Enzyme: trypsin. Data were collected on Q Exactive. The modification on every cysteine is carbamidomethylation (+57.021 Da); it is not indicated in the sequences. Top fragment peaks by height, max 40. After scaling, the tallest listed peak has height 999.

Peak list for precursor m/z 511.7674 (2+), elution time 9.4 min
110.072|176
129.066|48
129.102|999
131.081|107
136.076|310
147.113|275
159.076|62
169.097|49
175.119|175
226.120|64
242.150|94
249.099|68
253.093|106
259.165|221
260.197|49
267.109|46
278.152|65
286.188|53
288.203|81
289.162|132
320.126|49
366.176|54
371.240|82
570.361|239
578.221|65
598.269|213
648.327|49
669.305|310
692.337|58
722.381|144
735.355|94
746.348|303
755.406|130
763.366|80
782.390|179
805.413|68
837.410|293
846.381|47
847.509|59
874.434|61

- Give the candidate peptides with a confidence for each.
  #1 GKDGQNYLK, 99%

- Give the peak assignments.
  [(129.102, "y1-H2O"), (136.076, "imm. Y"), (147.113, "y1"), (169.097, "b2-NH3"), (260.197, "y2"), (648.327, "y5-NH3"), (722.381, "y6"), (837.410, "y7")]

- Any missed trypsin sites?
  1, after K2.

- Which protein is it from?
  Circadian clock-controlled protein (726981, A0A7M7G381), residues 162 to 170.

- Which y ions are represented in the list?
  y1, y2, y6 and y7.

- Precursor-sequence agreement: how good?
  We calculate m/z 511.7669, so the error is +1.0 ppm.